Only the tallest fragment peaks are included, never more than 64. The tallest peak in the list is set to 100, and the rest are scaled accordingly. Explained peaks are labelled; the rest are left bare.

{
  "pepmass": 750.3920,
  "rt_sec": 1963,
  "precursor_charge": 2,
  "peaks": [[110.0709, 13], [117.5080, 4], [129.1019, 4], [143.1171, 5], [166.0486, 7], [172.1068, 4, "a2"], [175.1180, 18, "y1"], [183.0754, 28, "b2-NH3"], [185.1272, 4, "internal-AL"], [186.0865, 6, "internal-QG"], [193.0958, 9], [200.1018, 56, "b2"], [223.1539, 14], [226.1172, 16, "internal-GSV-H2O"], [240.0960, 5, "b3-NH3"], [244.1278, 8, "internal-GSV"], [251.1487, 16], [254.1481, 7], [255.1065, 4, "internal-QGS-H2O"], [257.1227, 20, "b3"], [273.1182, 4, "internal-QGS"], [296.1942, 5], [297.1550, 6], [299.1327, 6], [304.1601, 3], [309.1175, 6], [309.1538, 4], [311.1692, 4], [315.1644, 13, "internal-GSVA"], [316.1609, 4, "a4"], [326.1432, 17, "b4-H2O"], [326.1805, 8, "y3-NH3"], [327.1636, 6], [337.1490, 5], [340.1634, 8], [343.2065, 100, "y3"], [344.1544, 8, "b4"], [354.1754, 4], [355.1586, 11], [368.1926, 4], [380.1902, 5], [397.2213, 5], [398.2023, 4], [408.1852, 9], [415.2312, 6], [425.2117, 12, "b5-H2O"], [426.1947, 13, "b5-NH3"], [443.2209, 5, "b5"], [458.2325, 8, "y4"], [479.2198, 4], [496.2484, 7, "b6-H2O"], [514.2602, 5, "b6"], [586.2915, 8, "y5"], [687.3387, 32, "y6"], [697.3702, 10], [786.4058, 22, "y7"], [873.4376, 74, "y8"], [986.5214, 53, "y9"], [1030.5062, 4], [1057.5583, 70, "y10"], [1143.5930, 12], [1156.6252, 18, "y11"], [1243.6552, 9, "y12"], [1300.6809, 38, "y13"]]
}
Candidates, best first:
1. AQGSVALSVTQDPAR (confidence 99%)
Elemental formula: C62H106N20O23 | Matched intensity: 77% | Cleavages seen: 12 of 14 | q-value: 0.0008

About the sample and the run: The sample: material: liver. Enzymatic digestion was performed using trypsin. Precursor fragmentation: HCD.